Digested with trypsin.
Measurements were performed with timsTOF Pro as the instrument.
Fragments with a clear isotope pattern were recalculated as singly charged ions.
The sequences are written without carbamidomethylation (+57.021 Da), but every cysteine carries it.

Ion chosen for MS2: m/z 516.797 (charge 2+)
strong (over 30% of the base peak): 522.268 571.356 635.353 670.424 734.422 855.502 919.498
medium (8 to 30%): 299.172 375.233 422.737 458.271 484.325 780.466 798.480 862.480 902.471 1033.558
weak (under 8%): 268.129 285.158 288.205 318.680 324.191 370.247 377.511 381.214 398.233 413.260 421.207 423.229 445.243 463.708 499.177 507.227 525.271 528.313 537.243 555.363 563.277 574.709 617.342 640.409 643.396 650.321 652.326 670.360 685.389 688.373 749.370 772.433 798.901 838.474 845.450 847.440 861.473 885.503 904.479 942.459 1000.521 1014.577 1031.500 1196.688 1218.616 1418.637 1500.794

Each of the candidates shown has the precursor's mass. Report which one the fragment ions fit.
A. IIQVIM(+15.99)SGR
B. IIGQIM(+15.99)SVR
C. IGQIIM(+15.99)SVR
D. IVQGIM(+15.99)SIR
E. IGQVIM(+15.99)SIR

Result: E, IGQVIM(+15.99)SIR.

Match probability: 99%
Assigned peaks: 919.498 [y8], 635.353 [y5], 734.422 [y6], 571.356 [y5-64], 670.424 [y6-64], 855.502 [y8-64], 522.268 [y4], 458.271 [y4-64], 862.480 [y7], 422.737 [y7-18(2+)], 798.480 [y7-64], 299.172 [b3], 375.233 [y3], 902.471 [y8-17], 423.229 [y7-17(2+)], 288.205 [y2], 845.450 [y7-17], 370.247 [a4], 617.342 [y5-18], 398.233 [b4], 381.214 [b4-17]